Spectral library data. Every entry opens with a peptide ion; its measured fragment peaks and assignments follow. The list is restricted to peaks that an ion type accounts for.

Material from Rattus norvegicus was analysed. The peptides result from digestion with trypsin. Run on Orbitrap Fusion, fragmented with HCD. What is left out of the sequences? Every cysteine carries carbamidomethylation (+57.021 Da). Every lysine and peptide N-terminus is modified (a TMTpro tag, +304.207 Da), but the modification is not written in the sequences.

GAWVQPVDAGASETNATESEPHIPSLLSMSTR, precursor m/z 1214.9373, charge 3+
175.119 8 y1+
207.124 8 int PH-CO
235.119 31 int PH
305.214 9 intact tag
312.155 12 int PVD
348.203 6 int PHI
362.236 9 b1+
363.199 4 y3+
383.193 3 int PVDA
405.278 4 a2+
433.273 17 b2+
440.214 4 int QPVD
581.271 7 y5+
591.357 7 a3+
619.352 29 b3+
690.425 6 a4+
694.355 6 y6+
718.420 34 b4+
846.479 54 b5+
973.513 4 y9-H2O+
991.524 100 y9+
1042.597 8 b7+
1104.607 11 y10+
1157.626 7 b8+
1241.666 4 y11+
1338.719 18 y12+
1554.792 5 y14+
Match confidence: firm